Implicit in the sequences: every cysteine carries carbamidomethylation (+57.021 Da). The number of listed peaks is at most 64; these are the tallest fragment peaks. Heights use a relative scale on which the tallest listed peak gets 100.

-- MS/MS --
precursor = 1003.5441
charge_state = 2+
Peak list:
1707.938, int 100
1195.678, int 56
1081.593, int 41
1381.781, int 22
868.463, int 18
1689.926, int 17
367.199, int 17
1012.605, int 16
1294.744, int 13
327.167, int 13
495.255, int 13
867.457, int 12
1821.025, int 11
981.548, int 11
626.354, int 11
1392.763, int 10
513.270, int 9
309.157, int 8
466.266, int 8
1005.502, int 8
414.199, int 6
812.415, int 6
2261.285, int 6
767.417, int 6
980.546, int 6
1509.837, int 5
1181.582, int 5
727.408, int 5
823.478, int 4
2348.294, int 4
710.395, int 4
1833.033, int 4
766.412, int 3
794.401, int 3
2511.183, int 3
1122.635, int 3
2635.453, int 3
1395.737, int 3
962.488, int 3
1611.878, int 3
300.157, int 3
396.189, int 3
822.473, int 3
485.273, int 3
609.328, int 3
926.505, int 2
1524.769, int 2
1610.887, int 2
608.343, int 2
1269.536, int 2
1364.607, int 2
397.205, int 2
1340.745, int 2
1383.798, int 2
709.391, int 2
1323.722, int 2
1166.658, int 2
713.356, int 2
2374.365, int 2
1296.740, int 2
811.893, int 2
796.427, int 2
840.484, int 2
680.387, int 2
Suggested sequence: NAIPTQ[Deamidated]SVLTITSNVVYGK
Probability correct: 0.30
Annotation: y3 367.199; y4 466.266; y7 766.412; y8 867.457; y9 980.546; y10 1081.593; y14 1509.837; y15 1610.887; y16 1707.938; y17 1821.025; b7 713.356; b8 812.415; y16-H2O 1689.926; b8-H2O 794.401; y15+i 1611.878

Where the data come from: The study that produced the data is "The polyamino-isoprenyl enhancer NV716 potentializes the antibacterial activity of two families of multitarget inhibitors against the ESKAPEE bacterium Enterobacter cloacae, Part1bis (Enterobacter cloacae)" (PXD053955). The sample was obtained from Enterobacter cloacae. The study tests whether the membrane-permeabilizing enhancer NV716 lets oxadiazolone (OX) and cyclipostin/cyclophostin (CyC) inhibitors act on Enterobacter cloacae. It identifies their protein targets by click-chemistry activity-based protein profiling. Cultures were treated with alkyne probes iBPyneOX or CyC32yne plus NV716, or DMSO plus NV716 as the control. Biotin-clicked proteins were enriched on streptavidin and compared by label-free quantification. Sample details: strain: ATCC 23355; material: cell lysate; extract: streptavidin enrichment of click-labelled proteins. Proteolysis was carried out with trypsin. Acquisition was done on Q Exactive Plus. Note that fragments of known charge are reported as if singly charged.